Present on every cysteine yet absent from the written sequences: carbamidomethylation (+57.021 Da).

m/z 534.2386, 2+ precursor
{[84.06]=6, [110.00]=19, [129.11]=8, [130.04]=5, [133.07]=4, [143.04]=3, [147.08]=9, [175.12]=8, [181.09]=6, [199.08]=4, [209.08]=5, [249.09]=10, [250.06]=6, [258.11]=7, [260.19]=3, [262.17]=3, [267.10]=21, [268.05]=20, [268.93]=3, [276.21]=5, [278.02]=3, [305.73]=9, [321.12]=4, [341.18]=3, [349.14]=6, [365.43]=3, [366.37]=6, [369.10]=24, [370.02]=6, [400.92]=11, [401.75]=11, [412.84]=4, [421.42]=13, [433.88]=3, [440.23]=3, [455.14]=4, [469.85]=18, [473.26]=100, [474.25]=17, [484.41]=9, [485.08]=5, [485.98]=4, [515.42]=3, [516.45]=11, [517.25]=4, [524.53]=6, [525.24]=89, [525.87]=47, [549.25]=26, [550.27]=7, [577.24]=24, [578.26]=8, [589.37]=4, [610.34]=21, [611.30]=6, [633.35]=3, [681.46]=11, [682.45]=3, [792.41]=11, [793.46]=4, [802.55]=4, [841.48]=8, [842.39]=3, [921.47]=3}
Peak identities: y1 +R at 175.12 | y2 +S at 262.17 | y4 +PN at 473.26 | y5 +H at 610.34 | y5^2 at 305.73 | y6 +A at 681.46 | y7 +C at 841.48 | y7^2 at 421.42 | y8^2 +P at 469.85 | y8-17 at 921.47 | b2-18 at 209.08 | b3-18 at 369.10 | b4-18 at 440.23 | b5-18 at 577.24 | a2 at 199.08 | precursor-18^2 at 525.24 | immonium H at 110.00 | b3-18 iso1 at 370.02 | y4 iso1 at 474.25 | b5-18 iso1 at 578.26 | y5 iso1 at 611.30 | y6 iso1 at 682.45 | y7 iso1 at 842.39
What it could be: {"EPCAHPNSR": "secure, 99%"}
Chemical formula: C42H66N16O15S
Calculated mass: 1066.4614 Da
Error: +1.1 ppm
Intensity explained: 56%
Cleavages seen: 7 of 8
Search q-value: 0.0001
Precursor neutral mass: 1066.463 Da
Residues the ladder does not order: P6-N7

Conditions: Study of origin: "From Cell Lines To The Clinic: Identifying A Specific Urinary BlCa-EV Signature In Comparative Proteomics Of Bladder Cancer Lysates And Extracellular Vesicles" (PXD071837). The material is from Homo sapiens. Enzyme: trypsin. Recorded with HCD fragmentation (instrument: Orbitrap Eclipse). Expect fragment mass errors of up to 0.5 m/z.